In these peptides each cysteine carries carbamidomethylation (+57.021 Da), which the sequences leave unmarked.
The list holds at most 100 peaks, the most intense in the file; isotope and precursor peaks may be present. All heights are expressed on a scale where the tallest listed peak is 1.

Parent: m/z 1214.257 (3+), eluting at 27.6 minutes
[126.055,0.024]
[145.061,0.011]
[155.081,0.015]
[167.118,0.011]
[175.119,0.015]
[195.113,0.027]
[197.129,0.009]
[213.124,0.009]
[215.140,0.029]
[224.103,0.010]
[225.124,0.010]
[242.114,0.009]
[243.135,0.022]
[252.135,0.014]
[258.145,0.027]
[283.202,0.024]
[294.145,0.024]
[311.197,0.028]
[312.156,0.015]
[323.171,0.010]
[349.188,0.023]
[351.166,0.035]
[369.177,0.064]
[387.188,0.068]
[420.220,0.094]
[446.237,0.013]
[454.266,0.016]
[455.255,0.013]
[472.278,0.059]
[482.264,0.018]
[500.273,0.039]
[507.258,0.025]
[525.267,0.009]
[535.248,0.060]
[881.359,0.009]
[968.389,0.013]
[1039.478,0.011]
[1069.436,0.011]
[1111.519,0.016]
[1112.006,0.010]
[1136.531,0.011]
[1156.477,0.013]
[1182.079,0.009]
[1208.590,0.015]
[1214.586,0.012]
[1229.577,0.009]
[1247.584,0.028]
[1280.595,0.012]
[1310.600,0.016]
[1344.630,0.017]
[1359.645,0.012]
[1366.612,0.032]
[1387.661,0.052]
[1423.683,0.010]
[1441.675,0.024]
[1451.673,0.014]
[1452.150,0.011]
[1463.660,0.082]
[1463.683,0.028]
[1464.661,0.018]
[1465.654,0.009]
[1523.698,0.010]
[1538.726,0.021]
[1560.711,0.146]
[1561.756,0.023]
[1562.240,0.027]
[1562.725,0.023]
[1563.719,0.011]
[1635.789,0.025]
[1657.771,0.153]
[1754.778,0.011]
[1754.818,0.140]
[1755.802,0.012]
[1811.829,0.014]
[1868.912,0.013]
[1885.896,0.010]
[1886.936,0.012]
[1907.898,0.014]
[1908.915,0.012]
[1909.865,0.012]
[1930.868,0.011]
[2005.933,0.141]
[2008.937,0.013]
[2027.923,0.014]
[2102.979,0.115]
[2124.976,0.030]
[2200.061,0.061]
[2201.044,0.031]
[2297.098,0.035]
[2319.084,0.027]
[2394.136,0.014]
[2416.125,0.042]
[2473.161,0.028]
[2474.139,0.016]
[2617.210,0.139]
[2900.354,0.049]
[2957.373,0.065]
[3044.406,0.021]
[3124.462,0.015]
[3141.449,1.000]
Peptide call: not identified

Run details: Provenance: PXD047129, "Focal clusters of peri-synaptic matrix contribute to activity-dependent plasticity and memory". The sample derives from Mus musculus. The digesting enzyme was trypsin. Source instrument: Q Exactive HF.